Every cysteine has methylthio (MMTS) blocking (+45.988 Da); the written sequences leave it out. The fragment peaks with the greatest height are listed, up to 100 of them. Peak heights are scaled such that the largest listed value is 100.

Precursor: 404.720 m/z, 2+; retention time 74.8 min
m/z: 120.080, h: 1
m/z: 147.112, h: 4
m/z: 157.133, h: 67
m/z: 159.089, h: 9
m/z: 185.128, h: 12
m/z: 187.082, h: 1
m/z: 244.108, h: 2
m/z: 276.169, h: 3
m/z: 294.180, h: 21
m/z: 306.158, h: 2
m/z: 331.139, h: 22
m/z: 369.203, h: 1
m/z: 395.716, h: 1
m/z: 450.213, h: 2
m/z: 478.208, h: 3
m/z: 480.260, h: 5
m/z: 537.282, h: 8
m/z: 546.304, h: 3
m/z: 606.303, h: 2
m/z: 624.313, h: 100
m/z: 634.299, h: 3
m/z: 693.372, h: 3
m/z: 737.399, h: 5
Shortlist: {"ALSGWFK": 0.50, "AISGWFK": 0.50}
The sequence fits with Ile and with Leu.
Observed mass: 807.425 Da
Peak labels for the first candidate: imm F 120.080, y1 147.112, a2 157.133, imm W 159.089, b2 185.128, internal-GW 244.108, y2-H2O 276.169, y2 294.180, internal-SGW 331.139, y6²⁺ 369.203, p-H2O²⁺ 395.716, internal-SGWF 478.208, y3 480.260, y4 537.282, y5-H2O 606.303, y5 624.313, y6 737.399

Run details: The proteins were cleaved with trypsin. Acquired on LTQ Orbitrap Elite.